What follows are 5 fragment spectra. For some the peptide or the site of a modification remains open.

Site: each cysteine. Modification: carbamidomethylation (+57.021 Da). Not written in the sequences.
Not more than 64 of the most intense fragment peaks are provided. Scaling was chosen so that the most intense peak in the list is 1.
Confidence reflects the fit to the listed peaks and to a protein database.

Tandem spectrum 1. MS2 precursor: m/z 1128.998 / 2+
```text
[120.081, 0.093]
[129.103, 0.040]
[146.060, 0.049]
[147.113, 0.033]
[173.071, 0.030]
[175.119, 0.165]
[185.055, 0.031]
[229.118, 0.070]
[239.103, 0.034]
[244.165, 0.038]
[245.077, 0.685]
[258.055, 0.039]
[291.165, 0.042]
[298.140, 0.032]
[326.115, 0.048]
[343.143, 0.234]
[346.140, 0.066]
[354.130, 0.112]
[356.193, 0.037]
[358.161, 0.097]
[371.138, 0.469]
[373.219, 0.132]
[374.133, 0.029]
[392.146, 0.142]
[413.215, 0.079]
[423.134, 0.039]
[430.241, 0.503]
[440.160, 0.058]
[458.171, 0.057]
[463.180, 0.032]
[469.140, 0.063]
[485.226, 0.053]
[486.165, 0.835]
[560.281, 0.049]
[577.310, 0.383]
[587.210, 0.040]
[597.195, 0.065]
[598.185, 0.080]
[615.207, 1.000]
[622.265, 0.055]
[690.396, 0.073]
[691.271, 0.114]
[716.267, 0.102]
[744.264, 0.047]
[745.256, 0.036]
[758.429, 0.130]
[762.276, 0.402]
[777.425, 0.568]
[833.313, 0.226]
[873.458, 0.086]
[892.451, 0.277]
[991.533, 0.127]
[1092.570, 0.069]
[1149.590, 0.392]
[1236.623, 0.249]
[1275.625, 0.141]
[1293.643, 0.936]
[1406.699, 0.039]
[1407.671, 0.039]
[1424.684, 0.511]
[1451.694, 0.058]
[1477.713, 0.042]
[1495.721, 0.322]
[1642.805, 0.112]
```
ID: CN[Ammonia-loss]LDEFAMGSGTVDSIFGPTR
ID confidence: moderate
Assignments:
```text
[120.081, 0.093] <imm(F)>
[129.103, 0.040] <unassigned>
[146.060, 0.049] <unassigned>
[147.113, 0.033] <unassigned>
[173.071, 0.030] <unassigned>
[175.119, 0.165] <y1>
[185.055, 0.031] <unassigned>
[229.118, 0.070] <LD internal>
[239.103, 0.034] <unassigned>
[244.165, 0.038] <unassigned>
[245.077, 0.685] <DE internal>
[258.055, 0.039] <b2>
[291.165, 0.042] <unassigned>
[298.140, 0.032] <unassigned>
[326.115, 0.048] <unassigned>
[343.143, 0.234] <a3>
[346.140, 0.066] <unassigned>
[354.130, 0.112] <unassigned>
[356.193, 0.037] <y3-NH3>
[358.161, 0.097] <LDE internal>
[371.138, 0.469] <b3>
[373.219, 0.132] <y3>
[374.133, 0.029] <DEF-H2O internal>
[392.146, 0.142] <DEF internal>
[413.215, 0.079] <y4-NH3>
[423.134, 0.039] <unassigned>
[430.241, 0.503] <y4>
[440.160, 0.058] <unassigned>
[458.171, 0.057] <a4>
[463.180, 0.032] <DEFA internal>
[469.140, 0.063] <b4-NH3>
[485.226, 0.053] <unassigned>
[486.165, 0.835] <b4>
[560.281, 0.049] <y5-NH3>
[577.310, 0.383] <y5>
[587.210, 0.040] <a5>
[597.195, 0.065] <b5-H2O>
[598.185, 0.080] <b5-NH3>
[615.207, 1.000] <b5>
[622.265, 0.055] <unassigned>
[690.396, 0.073] <y6>
[691.271, 0.114] <unassigned>
[716.267, 0.102] <unassigned>
[744.264, 0.047] <b6-H2O>
[745.256, 0.036] <b6-NH3>
[758.429, 0.130] <unassigned>
[762.276, 0.402] <b6>
[777.425, 0.568] <y7>
[833.313, 0.226] <b7>
[873.458, 0.086] <unassigned>
[892.451, 0.277] <y8>
[991.533, 0.127] <unassigned>
[1092.570, 0.069] <y10>
[1149.590, 0.392] <y11>
[1236.623, 0.249] <y12>
[1275.625, 0.141] <y13-H2O>
[1293.643, 0.936] <y13>
[1406.699, 0.039] <unassigned>
[1407.671, 0.039] <unassigned>
[1424.684, 0.511] <y14>
[1451.694, 0.058] <unassigned>
[1477.713, 0.042] <y15-H2O>
[1495.721, 0.322] <y15>
[1642.805, 0.112] <unassigned>
```

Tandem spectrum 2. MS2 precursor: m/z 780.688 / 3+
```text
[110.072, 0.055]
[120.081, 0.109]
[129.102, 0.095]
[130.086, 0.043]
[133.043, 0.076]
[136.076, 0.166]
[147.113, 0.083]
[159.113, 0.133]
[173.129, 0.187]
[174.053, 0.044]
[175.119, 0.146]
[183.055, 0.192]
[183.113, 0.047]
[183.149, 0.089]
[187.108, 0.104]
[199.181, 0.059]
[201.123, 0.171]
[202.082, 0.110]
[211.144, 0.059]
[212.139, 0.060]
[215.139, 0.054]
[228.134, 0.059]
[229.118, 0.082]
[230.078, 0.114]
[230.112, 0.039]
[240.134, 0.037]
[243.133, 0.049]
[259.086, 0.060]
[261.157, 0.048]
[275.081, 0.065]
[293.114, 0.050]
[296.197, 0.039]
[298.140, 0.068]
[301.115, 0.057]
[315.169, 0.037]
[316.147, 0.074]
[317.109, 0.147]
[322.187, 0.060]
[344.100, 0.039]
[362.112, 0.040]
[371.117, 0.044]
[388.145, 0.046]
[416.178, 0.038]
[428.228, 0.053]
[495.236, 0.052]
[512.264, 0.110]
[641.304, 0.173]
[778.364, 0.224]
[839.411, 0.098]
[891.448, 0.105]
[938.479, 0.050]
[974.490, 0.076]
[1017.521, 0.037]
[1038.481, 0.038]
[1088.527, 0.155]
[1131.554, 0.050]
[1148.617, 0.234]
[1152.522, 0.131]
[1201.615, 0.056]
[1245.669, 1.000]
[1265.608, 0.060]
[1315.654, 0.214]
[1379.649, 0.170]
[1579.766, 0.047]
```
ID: VSNDACNSINLNM[Oxidation]LHEW[Trp->Kynurenin]FR
ID confidence: high
Mods: oxidation on M13 and oxidation to kynurenine on W17 | Calculated monoisotopic mass: 2339.0423 Da
Assignments:
```text
[110.072, 0.055] <imm(H)>
[120.081, 0.109] <imm(F)>
[129.102, 0.095] <unassigned>
[130.086, 0.043] <unassigned>
[133.043, 0.076] <imm(C(cam))>
[136.076, 0.166] <unassigned>
[147.113, 0.083] <unassigned>
[159.113, 0.133] <a2>
[173.129, 0.187] <unassigned>
[174.053, 0.044] <unassigned>
[175.119, 0.146] <y1>
[183.055, 0.192] <unassigned>
[183.113, 0.047] <unassigned>
[183.149, 0.089] <unassigned>
[187.108, 0.104] <b2>
[199.181, 0.059] <unassigned>
[201.123, 0.171] <unassigned>
[202.082, 0.110] <unassigned>
[211.144, 0.059] <unassigned>
[212.139, 0.060] <unassigned>
[215.139, 0.054] <unassigned>
[228.134, 0.059] <unassigned>
[229.118, 0.082] <unassigned>
[230.078, 0.114] <unassigned>
[230.112, 0.039] <unassigned>
[240.134, 0.037] <unassigned>
[243.133, 0.049] <unassigned>
[259.086, 0.060] <unassigned>
[261.157, 0.048] <unassigned>
[275.081, 0.065] <unassigned>
[293.114, 0.050] <unassigned>
[296.197, 0.039] <unassigned>
[298.140, 0.068] <unassigned>
[301.115, 0.057] <NDA internal>
[315.169, 0.037] <unassigned>
[316.147, 0.074] <unassigned>
[317.109, 0.147] <SND internal>
[322.187, 0.060] <y2>
[344.100, 0.039] <CNS-H2O internal>
[362.112, 0.040] <CNS internal>
[371.117, 0.044] <unassigned>
[388.145, 0.046] <SNDA internal>
[416.178, 0.038] <b4>
[428.228, 0.053] <unassigned>
[495.236, 0.052] <y3-NH3>
[512.264, 0.110] <y3>
[641.304, 0.173] <y4>
[778.364, 0.224] <y5>
[839.411, 0.098] <unassigned>
[891.448, 0.105] <y6>
[938.479, 0.050] <unassigned>
[974.490, 0.076] <y7-CH4SO>
[1017.521, 0.037] <unassigned>
[1038.481, 0.038] <y7>
[1088.527, 0.155] <y8-CH4SO>
[1131.554, 0.050] <unassigned>
[1148.617, 0.234] <unassigned>
[1152.522, 0.131] <y8>
[1201.615, 0.056] <y9-CH4SO>
[1245.669, 1.000] <unassigned>
[1265.608, 0.060] <y9>
[1315.654, 0.214] <y10-CH4SO>
[1379.649, 0.170] <y10>
[1579.766, 0.047] <y12>
```

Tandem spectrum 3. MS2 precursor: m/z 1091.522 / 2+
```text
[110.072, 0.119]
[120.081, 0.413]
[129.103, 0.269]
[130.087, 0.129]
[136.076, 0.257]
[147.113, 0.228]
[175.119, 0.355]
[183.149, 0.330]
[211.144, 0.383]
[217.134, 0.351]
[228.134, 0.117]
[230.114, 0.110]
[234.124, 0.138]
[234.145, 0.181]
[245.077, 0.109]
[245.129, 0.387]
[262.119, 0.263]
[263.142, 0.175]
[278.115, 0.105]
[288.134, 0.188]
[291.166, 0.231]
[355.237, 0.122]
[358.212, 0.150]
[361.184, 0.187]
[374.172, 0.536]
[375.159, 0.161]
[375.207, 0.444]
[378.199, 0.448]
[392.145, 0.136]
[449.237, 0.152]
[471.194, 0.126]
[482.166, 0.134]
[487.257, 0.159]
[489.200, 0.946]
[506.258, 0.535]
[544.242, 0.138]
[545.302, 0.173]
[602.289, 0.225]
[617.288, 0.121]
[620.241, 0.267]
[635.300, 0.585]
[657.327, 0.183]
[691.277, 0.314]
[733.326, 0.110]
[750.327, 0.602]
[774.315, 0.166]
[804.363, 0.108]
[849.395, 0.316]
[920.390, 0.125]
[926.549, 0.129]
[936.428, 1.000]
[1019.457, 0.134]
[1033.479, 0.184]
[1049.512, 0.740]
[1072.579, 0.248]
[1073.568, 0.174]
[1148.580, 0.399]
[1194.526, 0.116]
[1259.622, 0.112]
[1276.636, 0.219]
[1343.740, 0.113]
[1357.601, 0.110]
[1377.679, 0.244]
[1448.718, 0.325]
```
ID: IPFEDMATQVISVDEGASGSK at M+1
ID confidence: very high
Mods: none | Calculated monoisotopic mass: 2180.0307 Da
Assignments:
```text
[110.072, 0.119] <unassigned>
[120.081, 0.413] <imm(F)>
[129.103, 0.269] <y1-H2O>
[130.087, 0.129] <y1-NH3>
[136.076, 0.257] <unassigned>
[147.113, 0.228] <y1>
[175.119, 0.355] <unassigned>
[183.149, 0.330] <a2>
[211.144, 0.383] <b2>
[217.134, 0.351] <PF-CO internal>
[228.134, 0.117] <QV internal>
[230.114, 0.110] <TQ internal>
[234.124, 0.138] <unassigned>
[234.145, 0.181] <y2>
[245.077, 0.109] <ED internal>
[245.129, 0.387] <PF internal>
[262.119, 0.263] <unassigned>
[263.142, 0.175] <unassigned>
[278.115, 0.105] <unassigned>
[288.134, 0.188] <unassigned>
[291.166, 0.231] <y3>
[355.237, 0.122] <unassigned>
[358.212, 0.150] <b3>
[361.184, 0.187] <unassigned>
[374.172, 0.536] <PFE internal>
[375.159, 0.161] <unassigned>
[375.207, 0.444] <unassigned>
[378.199, 0.448] <y4>
[392.145, 0.136] <FED internal>
[449.237, 0.152] <y5>
[471.194, 0.126] <unassigned>
[482.166, 0.134] <unassigned>
[487.257, 0.159] <b4>
[489.200, 0.946] <PFED internal>
[506.258, 0.535] <y6>
[544.242, 0.138] <unassigned>
[545.302, 0.173] <unassigned>
[602.289, 0.225] <b5>
[617.288, 0.121] <y7-H2O>
[620.241, 0.267] <PFEDM internal>
[635.300, 0.585] <y7>
[657.327, 0.183] <unassigned>
[691.277, 0.314] <PFEDMA internal>
[733.326, 0.110] <b6>
[750.327, 0.602] <y8>
[774.315, 0.166] <unassigned>
[804.363, 0.108] <b7>
[849.395, 0.316] <y9>
[920.390, 0.125] <unassigned>
[926.549, 0.129] <unassigned>
[936.428, 1.000] <y10>
[1019.457, 0.134] <unassigned>
[1033.479, 0.184] <b9>
[1049.512, 0.740] <y11>
[1072.579, 0.248] <unassigned>
[1073.568, 0.174] <unassigned>
[1148.580, 0.399] <y12>
[1194.526, 0.116] <unassigned>
[1259.622, 0.112] <y13-NH3>
[1276.636, 0.219] <y13>
[1343.740, 0.113] <unassigned>
[1357.601, 0.110] <unassigned>
[1377.679, 0.244] <y14>
[1448.718, 0.325] <y15>
```

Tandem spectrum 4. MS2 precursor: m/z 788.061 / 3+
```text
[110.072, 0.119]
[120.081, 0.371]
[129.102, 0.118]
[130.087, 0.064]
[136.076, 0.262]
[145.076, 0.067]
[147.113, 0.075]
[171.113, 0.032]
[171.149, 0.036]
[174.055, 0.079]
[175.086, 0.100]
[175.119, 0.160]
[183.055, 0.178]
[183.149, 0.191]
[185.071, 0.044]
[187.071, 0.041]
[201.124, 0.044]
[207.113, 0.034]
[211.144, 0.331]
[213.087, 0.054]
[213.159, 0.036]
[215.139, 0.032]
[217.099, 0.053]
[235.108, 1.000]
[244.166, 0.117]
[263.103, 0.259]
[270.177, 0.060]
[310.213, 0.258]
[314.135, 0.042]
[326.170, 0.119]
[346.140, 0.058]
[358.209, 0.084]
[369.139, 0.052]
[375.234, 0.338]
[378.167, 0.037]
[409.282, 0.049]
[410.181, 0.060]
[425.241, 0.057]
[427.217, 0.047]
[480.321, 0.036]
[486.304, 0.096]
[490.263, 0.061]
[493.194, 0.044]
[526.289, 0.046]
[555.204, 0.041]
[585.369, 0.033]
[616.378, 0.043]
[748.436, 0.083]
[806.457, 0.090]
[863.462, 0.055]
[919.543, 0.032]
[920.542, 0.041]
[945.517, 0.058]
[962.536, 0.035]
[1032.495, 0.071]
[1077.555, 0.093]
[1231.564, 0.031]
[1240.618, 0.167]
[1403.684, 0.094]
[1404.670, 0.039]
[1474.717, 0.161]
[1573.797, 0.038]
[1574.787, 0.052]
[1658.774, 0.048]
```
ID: DFTDPLVVAYYDVDYVKNPK at M+1
ID confidence: very high
Mods: none | Calculated monoisotopic mass: 2360.1576 Da
Assignments:
```text
[110.072, 0.119] <unassigned>
[120.081, 0.371] <imm(F)>
[129.102, 0.118] <y1-H2O>
[130.087, 0.064] <y1-NH3>
[136.076, 0.262] <imm(Y)>
[145.076, 0.067] <unassigned>
[147.113, 0.075] <y1>
[171.113, 0.032] <VA internal>
[171.149, 0.036] <unassigned>
[174.055, 0.079] <unassigned>
[175.086, 0.100] <unassigned>
[175.119, 0.160] <unassigned>
[183.055, 0.178] <unassigned>
[183.149, 0.191] <PL-CO internal>
[185.071, 0.044] <unassigned>
[187.071, 0.041] <unassigned>
[201.124, 0.044] <unassigned>
[207.113, 0.034] <unassigned>
[211.144, 0.331] <PL internal>
[213.087, 0.054] <DP internal>
[213.159, 0.036] <LV internal>
[215.139, 0.032] <unassigned>
[217.099, 0.053] <unassigned>
[235.108, 1.000] <a2>
[244.166, 0.117] <y2>
[263.103, 0.259] <b2>
[270.177, 0.060] <unassigned>
[310.213, 0.258] <PLV internal>
[314.135, 0.042] <TDP internal>
[326.170, 0.119] <DPL internal>
[346.140, 0.058] <b3-H2O>
[358.209, 0.084] <y3>
[369.139, 0.052] <unassigned>
[375.234, 0.338] <unassigned>
[378.167, 0.037] <YDV internal>
[409.282, 0.049] <PLVV internal>
[410.181, 0.060] <unassigned>
[425.241, 0.057] <DPLV internal>
[427.217, 0.047] <TDPL internal>
[480.321, 0.036] <PLVVA internal>
[486.304, 0.096] <y4>
[490.263, 0.061] <unassigned>
[493.194, 0.044] <YDVD internal>
[526.289, 0.046] <unassigned>
[555.204, 0.041] <unassigned>
[585.369, 0.033] <y5>
[616.378, 0.043] <unassigned>
[748.436, 0.083] <y6>
[806.457, 0.090] <unassigned>
[863.462, 0.055] <y7>
[919.543, 0.032] <unassigned>
[920.542, 0.041] <unassigned>
[945.517, 0.058] <unassigned>
[962.536, 0.035] <y8>
[1032.495, 0.071] <unassigned>
[1077.555, 0.093] <y9>
[1231.564, 0.031] <unassigned>
[1240.618, 0.167] <y10>
[1403.684, 0.094] <y11>
[1404.670, 0.039] <unassigned>
[1474.717, 0.161] <y12>
[1573.797, 0.038] <y13>
[1574.787, 0.052] <y13 iso1>
[1658.774, 0.048] <unassigned>
```

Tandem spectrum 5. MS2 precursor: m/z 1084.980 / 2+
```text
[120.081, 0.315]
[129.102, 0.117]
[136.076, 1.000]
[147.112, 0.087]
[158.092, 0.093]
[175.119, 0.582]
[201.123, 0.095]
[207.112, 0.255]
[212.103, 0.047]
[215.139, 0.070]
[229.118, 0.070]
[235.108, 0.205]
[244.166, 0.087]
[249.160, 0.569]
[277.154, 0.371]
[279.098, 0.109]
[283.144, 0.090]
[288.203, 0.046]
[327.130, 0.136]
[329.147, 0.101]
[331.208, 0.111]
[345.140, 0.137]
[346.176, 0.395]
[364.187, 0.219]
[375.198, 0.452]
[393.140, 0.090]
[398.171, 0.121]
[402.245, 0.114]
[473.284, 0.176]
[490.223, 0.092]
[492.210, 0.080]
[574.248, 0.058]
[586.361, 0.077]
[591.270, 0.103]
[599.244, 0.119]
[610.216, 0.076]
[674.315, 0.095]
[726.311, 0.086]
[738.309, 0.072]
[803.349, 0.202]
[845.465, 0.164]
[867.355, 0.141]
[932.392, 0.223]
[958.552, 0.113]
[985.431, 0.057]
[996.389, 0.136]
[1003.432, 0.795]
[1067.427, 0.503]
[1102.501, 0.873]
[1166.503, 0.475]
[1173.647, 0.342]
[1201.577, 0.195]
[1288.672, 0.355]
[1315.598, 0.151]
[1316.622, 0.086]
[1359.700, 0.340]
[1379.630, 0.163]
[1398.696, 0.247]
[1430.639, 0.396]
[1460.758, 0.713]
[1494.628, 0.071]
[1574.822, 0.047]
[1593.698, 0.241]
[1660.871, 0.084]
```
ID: YLSFYDNVVAEEM[Oxidation]TDAER at M+1
ID confidence: very high
Mods: oxidation on M13 | Calculated monoisotopic mass: 2166.9416 Da
Assignments:
```text
[120.081, 0.315] <imm(F)>
[129.102, 0.117] <unassigned>
[136.076, 1.000] <imm(Y)>
[147.112, 0.087] <unassigned>
[158.092, 0.093] <y1-NH3>
[175.119, 0.582] <y1>
[201.123, 0.095] <LS internal>
[207.112, 0.255] <SF-CO internal>
[212.103, 0.047] <unassigned>
[215.139, 0.070] <unassigned>
[229.118, 0.070] <unassigned>
[235.108, 0.205] <SF internal>
[244.166, 0.087] <unassigned>
[249.160, 0.569] <a2>
[277.154, 0.371] <b2>
[279.098, 0.109] <YD internal>
[283.144, 0.090] <unassigned>
[288.203, 0.046] <unassigned>
[327.130, 0.136] <unassigned>
[329.147, 0.101] <DNV internal>
[331.208, 0.111] <unassigned>
[345.140, 0.137] <unassigned>
[346.176, 0.395] <b3-H2O>
[364.187, 0.219] <b3>
[375.198, 0.452] <y3>
[393.140, 0.090] <YDN internal>
[398.171, 0.121] <SFY internal>
[402.245, 0.114] <unassigned>
[473.284, 0.176] <unassigned>
[490.223, 0.092] <y4>
[492.210, 0.080] <YDNV internal>
[574.248, 0.058] <y5-NH3>
[586.361, 0.077] <unassigned>
[591.270, 0.103] <y5>
[599.244, 0.119] <unassigned>
[610.216, 0.076] <unassigned>
[674.315, 0.095] <b5>
[726.311, 0.086] <unassigned>
[738.309, 0.072] <y6>
[803.349, 0.202] <y7-CH4SO>
[845.465, 0.164] <unassigned>
[867.355, 0.141] <y7>
[932.392, 0.223] <y8-CH4SO>
[958.552, 0.113] <unassigned>
[985.431, 0.057] <b8-NH3>
[996.389, 0.136] <y8>
[1003.432, 0.795] <y9-CH4SO>
[1067.427, 0.503] <y9>
[1102.501, 0.873] <y10-CH4SO>
[1166.503, 0.475] <y10>
[1173.647, 0.342] <unassigned>
[1201.577, 0.195] <unassigned>
[1288.672, 0.355] <unassigned>
[1315.598, 0.151] <unassigned>
[1316.622, 0.086] <unassigned>
[1359.700, 0.340] <unassigned>
[1379.630, 0.163] <y12>
[1398.696, 0.247] <unassigned>
[1430.639, 0.396] <b12>
[1460.758, 0.713] <unassigned>
[1494.628, 0.071] <y13>
[1574.822, 0.047] <unassigned>
[1593.698, 0.241] <y14-CH4SO>
[1660.871, 0.084] <unassigned>
```

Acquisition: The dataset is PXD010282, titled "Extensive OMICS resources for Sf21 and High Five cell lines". The study covers Spodoptera frugiperda and Trichoplusia ni. Enzyme: trypsin. The peak lists were processed by MaxQuant, which moves fragments of known charge to their 1+ m/z.